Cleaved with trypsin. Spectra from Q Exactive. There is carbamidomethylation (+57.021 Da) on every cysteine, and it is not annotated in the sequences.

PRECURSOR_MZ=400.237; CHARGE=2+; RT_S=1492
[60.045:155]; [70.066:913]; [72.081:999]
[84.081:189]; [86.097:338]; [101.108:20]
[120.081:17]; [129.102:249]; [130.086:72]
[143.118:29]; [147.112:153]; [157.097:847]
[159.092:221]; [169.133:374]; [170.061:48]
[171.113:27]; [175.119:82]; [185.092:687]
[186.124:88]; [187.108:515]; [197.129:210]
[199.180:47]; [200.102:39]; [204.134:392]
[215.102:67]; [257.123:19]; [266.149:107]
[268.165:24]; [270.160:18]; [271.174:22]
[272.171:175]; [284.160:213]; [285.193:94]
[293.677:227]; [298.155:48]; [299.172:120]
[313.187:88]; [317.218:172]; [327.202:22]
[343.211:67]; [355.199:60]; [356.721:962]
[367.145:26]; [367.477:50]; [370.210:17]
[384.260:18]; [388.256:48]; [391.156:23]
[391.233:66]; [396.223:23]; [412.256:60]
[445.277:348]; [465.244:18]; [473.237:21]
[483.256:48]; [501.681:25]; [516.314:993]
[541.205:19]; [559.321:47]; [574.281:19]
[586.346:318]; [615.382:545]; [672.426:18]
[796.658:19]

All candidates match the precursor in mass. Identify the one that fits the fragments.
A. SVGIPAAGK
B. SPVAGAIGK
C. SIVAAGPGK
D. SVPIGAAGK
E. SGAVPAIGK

B, namely SPVAGAIGK. The counts of b and y ions that match are 4 for A, 12 for B, 3 for C, 6 for D and 6 for E.

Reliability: secure, 99%
Annotated peaks:
- a1, 60.045
- imm(P), 70.066
- imm(V), 72.081
- imm(K-NH3), 84.081
- imm(L/I), 86.097
- imm(K), 101.108
- y1-H2O, 129.102
- y1-NH3, 130.086
- internal VA-CO, 143.118
- y1, 147.112
- a2, 157.097
- internal PV-CO, 169.133
- internal VA, 171.113
- b2, 185.092
- y2-H2O, 186.124
- y2-NH3, 187.108
- internal PV, 197.129
- internal AGA, 200.102
- y2, 204.134
- b3-H2O, 266.149
- internal PVA, 268.165
- b3, 284.160
- internal VAGA, 299.172
- internal AGAI, 313.187
- y3, 317.218
- a4, 327.202
- b4, 355.199
- y8 2+, 356.721
- y4, 388.256
- p-H2O 2+, 391.233
- internal PVAGA, 396.223
- y5, 445.277
- b6-H2O, 465.244
- b6, 483.256
- y6, 516.314
- y7, 615.382